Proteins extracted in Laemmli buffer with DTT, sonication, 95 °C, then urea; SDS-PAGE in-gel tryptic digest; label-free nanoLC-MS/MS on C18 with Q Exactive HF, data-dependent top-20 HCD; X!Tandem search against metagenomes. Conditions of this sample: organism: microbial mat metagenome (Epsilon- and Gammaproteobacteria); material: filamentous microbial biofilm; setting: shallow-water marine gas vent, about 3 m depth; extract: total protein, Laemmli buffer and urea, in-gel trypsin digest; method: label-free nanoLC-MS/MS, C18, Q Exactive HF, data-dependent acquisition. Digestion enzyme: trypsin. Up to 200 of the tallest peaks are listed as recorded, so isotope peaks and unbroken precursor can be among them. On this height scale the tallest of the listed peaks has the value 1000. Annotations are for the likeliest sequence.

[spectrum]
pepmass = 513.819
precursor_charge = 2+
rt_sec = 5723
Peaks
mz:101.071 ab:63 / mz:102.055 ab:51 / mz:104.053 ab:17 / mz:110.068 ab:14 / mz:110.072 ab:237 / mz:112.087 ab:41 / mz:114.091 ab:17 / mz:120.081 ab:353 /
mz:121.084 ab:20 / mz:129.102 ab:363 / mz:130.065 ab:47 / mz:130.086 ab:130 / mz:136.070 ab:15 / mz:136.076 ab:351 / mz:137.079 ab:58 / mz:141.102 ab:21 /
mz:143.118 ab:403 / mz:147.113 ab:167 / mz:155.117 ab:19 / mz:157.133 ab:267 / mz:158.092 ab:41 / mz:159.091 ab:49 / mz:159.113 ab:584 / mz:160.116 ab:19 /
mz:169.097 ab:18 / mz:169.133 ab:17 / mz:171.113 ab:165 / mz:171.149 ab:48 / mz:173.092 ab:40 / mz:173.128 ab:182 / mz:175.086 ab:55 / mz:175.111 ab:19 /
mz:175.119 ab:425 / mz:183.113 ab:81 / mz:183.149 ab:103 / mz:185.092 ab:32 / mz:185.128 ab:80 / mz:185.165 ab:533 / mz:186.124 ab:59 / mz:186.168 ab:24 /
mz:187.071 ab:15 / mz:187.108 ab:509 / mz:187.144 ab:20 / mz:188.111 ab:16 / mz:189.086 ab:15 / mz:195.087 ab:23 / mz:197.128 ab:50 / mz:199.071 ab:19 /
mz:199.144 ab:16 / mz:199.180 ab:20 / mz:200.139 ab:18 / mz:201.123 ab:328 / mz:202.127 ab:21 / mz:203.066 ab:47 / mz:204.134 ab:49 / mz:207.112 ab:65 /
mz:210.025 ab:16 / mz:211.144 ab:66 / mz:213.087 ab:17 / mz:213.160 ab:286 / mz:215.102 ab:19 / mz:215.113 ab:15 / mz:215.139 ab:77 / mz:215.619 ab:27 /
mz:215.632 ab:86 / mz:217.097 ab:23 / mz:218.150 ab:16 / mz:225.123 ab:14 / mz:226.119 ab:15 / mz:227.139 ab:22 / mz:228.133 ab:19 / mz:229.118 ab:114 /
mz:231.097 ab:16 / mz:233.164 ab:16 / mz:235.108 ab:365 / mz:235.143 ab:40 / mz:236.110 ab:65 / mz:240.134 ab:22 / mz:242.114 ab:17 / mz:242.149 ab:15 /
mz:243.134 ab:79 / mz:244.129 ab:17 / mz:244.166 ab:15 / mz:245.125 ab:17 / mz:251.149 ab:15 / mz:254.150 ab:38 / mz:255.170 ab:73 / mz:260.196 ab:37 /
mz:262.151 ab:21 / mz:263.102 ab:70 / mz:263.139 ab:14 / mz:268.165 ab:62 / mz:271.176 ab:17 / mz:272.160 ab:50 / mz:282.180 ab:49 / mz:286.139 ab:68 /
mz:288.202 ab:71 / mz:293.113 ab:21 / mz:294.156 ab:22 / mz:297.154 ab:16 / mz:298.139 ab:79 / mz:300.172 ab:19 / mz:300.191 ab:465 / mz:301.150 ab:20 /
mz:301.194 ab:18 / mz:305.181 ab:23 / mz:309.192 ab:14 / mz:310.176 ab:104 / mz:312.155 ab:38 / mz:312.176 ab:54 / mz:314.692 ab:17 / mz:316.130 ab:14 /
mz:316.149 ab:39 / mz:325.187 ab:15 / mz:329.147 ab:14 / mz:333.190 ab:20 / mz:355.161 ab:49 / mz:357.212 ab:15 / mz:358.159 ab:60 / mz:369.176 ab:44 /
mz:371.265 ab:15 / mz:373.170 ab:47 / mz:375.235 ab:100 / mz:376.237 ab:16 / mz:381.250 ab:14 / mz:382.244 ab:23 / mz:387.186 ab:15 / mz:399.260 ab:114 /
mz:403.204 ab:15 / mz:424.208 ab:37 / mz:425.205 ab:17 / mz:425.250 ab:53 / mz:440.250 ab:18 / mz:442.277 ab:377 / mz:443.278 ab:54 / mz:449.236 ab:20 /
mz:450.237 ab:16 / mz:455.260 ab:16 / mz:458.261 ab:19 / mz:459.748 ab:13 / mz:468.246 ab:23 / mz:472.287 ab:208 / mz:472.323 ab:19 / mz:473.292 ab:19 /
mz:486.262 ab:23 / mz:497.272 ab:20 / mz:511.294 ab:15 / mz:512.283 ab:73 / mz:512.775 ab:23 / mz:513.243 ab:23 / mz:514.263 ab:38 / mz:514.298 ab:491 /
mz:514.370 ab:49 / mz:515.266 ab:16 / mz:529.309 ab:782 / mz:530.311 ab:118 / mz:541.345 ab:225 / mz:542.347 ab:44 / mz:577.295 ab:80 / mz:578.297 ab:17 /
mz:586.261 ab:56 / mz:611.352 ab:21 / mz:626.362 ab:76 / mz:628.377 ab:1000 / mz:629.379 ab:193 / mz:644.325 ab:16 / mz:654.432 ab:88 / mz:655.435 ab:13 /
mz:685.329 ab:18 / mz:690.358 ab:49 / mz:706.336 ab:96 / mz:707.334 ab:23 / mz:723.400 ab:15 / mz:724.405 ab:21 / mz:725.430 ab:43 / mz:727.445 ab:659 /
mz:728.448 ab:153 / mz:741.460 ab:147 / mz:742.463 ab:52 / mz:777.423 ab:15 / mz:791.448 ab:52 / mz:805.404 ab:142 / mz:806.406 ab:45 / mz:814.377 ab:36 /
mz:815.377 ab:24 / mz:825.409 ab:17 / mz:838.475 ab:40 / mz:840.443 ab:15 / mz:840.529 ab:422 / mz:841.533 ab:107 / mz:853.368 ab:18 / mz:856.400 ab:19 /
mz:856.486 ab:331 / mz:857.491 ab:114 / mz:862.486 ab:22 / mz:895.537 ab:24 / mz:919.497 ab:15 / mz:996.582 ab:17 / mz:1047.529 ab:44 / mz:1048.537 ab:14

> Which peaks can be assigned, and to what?
175.119 y1 +R, 288.202 y2 +L, 375.235 y3 +S, 472.287 y4 +P, 529.309 y5 +G, 628.377 y6 +V, 314.692 y6++, 727.445 y7 +V, 840.529 y8 +I, 187.108 b2 +SV, 300.191 b3 +I, 399.260 b4 +V, 158.092 y1-NH3, 271.176 y2-NH3, 455.260 y4-NH3, 511.294 y5-H2O, 611.352 y6-NH3, 169.097 b2-H2O, 282.180 b3-H2O, 381.250 b4-H2O, 159.113 a2, 371.265 a4, 242.114 int GPS, 254.150 int VGP, 112.087 Imm-R-NH3, 160.116 a2 iso1, 188.111 b2 iso1, 301.194 b3 iso1, 376.237 y3 iso1, 473.292 y4 iso1, 530.311 y5 iso1, 629.379 y6 iso1, 728.448 y7 iso1, 841.533 y8 iso1

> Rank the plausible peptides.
{"SVIVVGPSLR": "confident"}

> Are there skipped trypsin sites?
None were missed.

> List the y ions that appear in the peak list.
y1, y2, y3, y4, y5, y6, y7 and y8.

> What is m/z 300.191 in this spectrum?
Peak at m/z 300.191, assigned b3: the first 3 residues (SVI), charge 1+.

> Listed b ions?
b2, b3 and b4.